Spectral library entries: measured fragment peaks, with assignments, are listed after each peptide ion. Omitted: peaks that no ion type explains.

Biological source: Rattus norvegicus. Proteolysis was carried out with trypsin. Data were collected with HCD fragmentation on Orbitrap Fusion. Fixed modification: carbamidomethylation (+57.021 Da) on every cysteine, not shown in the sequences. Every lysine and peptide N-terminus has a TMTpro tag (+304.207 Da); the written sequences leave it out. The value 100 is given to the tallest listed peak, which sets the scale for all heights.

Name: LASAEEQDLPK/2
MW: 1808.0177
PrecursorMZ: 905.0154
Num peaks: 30
244.093 1 internal QD
305.214 19 intact tag
359.156 1 internal ASAE
390.304 18 a1
418.299 40 b1
451.320 17 y1
461.340 1 a2
489.336 23 b2
530.364 1 y2-H2O
548.373 100 y2
558.356 2 b3-H2O
576.368 15 b3
619.410 1 a4
629.393 3 b4-H2O
643.446 1 y3-H2O
647.404 11 b4
661.457 23 y3
748.452 3 a5
776.447 16 b5
776.485 6 y4
887.517 2 y5-NH3
896.011 2 p-H2O^2
1033.547 7 b7
1130.564 2 b8-H2O
1148.575 42 b8
1162.630 2 y7
1233.663 5 y8
1261.660 16 b9
1320.696 2 y9
1391.734 4 y10
How sure: 99%

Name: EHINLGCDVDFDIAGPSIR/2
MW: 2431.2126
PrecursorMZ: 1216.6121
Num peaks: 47
175.119 17 y1
223.155 8 internal HI-CO
242.113 2 internal GPS
251.150 4 internal HI
271.176 3 y2-NH3
305.214 12 intact tag
398.240 3 internal INLG
406.262 13 a1
434.257 57 b1
455.261 7 y4-NH3
472.287 9 y4
512.282 13 y5-NH3
529.309 17 y5
543.320 35 a2
571.315 70 b2
583.319 4 y6-NH3
600.345 13 y6
656.404 18 a3
684.399 29 b3
695.419 3 y7-H2O
696.403 3 y7-NH3
713.430 100 y7
729.353 4 b10^2
770.448 5 a4
798.442 31 b4
811.430 5 y8-NH3
828.456 7 y8
860.401 12 b12^2
883.531 8 a5
911.526 12 b5
968.547 6 b6
975.524 51 y9
1090.552 9 y10
1189.619 26 y11
1207.609 4 p-H2O^2
1208.104 12 p-NH3^2
1243.603 6 b8
1304.647 5 y12
1457.701 8 b10
1464.678 3 y13
1521.699 13 y14
1634.786 7 y15
1719.793 3 b12
1731.803 3 y16-NH3
1748.826 9 y16
1861.907 3 y17
1998.971 3 y18
How sure: 99%

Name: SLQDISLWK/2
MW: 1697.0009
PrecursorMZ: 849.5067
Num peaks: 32
159.092 10 imm. W
201.123 3 internal IS
244.093 4 internal QD
305.214 37 intact tag
357.177 6 internal LQD
364.251 10 a1
392.246 47 b1
444.209 3 internal QDIS
451.320 68 y1
477.335 8 a2
487.319 6 b2-H2O
505.330 25 b2
605.394 4 a3
633.389 23 b3
637.399 55 y2
730.405 3 b4-H2O
731.387 3 b4-NH3
748.416 100 b4
750.483 19 y3
833.506 7 a5
837.515 37 y4
840.503 3 p-H2O^2
861.500 34 b5
930.521 17 b6-H2O
948.531 39 b6
950.598 15 y5
1033.621 7 a7
1043.605 17 b7-H2O
1061.616 23 b7
1065.626 10 y6
1193.684 5 y7
1247.694 7 b8
How sure: 99%

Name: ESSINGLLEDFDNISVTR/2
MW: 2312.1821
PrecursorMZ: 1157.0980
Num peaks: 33
175.119 27 y1
259.140 12 y2-NH3
276.167 10 y2
305.215 24 intact tag
406.262 11 a1
434.257 43 b1
462.267 15 y4
521.289 15 b2
575.352 7 y5
580.326 7 a3
590.309 9 b3-H2O
608.321 39 b3
672.369 8 y6-NH3
689.394 100 y6
693.409 6 a4
721.404 15 b4
804.423 7 y7
835.447 17 b5
892.469 18 b6
951.489 66 y8
1005.553 24 b7
1066.514 11 y9
1118.632 5 b8
1148.089 6 p-H2O^2
1148.584 9 p-NH3^2
1195.553 7 y10
1247.681 8 b9
1308.643 10 y11
1478.745 7 y13
1592.787 16 y14
1705.872 5 y15
1792.908 6 y16
1879.934 7 y17
How sure: 99%

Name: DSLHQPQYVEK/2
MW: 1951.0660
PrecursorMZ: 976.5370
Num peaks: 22
226.119 16 internal QP
266.125 9 internal HQ
305.215 42 intact tag
389.182 11 internal PQY
392.247 44 a1
420.242 62 b1
451.320 50 y1
507.274 37 b2
547.288 7 b7-NH3^2
562.352 8 y2-H2O
580.362 31 y2
592.362 21 a3
620.357 52 b3
679.431 23 y3
729.421 40 a4
757.416 81 b4
842.493 30 y4
857.480 19 a5
885.475 88 b5
968.032 10 p-NH3^2
1067.605 100 y6
1178.641 12 y7-NH3
How sure: 99%